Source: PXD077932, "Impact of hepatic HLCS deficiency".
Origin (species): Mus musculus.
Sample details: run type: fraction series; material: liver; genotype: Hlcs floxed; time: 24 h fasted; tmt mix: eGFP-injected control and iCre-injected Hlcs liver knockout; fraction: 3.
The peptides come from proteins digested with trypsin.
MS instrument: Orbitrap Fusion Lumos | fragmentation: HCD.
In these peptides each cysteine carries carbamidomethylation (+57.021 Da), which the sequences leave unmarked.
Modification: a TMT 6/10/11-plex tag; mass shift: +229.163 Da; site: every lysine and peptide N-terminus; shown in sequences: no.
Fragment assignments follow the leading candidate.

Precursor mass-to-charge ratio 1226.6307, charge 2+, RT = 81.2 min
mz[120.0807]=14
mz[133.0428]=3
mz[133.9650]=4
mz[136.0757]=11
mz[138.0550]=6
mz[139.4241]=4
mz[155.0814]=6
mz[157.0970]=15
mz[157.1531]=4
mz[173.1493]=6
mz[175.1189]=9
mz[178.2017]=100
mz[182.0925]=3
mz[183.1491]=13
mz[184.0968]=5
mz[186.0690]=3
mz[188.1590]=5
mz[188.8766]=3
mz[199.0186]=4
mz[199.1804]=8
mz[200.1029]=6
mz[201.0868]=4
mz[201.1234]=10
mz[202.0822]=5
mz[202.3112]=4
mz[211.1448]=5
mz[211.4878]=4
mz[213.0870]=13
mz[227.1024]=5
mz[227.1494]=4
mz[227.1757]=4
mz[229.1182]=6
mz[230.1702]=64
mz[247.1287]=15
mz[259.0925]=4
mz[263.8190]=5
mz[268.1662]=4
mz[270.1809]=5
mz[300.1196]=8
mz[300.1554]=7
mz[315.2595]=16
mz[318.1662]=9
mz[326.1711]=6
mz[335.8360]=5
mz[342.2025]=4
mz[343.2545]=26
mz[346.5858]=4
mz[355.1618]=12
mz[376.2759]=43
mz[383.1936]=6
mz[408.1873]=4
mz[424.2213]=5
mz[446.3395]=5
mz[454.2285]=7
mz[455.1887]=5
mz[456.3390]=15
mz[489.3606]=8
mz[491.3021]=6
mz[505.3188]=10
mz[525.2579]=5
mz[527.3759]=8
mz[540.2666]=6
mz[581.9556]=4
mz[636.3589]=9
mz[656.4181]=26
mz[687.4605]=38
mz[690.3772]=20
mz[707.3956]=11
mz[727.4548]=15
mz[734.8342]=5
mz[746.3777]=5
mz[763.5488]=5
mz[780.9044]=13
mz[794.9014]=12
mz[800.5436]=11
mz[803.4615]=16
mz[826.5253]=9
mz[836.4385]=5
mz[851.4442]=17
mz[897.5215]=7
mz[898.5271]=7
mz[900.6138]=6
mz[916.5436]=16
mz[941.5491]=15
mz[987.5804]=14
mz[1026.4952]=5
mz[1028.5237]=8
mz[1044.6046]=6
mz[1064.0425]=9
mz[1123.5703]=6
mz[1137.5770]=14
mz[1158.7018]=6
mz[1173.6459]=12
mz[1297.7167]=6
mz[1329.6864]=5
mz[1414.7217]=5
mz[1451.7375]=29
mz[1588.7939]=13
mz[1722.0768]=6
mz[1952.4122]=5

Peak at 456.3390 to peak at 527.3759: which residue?
Observed 71.0369, residue mass 71.0371, matched to alanine (A).

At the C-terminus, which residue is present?
It is lysine (K).

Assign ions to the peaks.
230.1702 [cleaved tag]; 376.2759 [y1]; 656.4181 [b4]; 343.2545 [b1]; 315.2595 [a1]; 456.3390 [b2]; 941.5491 [b7]; 727.4548 [b5]; 707.3956 [y4]; 505.3188 [y2]; 636.3589 [y3]; 826.5253 [b6]; 527.3759 [b3]; 300.1554 [internal EAV]; 1123.5703 [y7]; 836.4385 [y5]; 1329.6864 [b10]; 133.0428 [C(cam) immonium]

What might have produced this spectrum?
LLAEAVDLCDTWEAMEK
Estimated probability: 0.99

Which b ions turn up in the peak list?
b1, b2, b3, b4, b5, b6, b7 and b10.

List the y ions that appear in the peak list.
y1, y2, y3, y4, y5 and y7.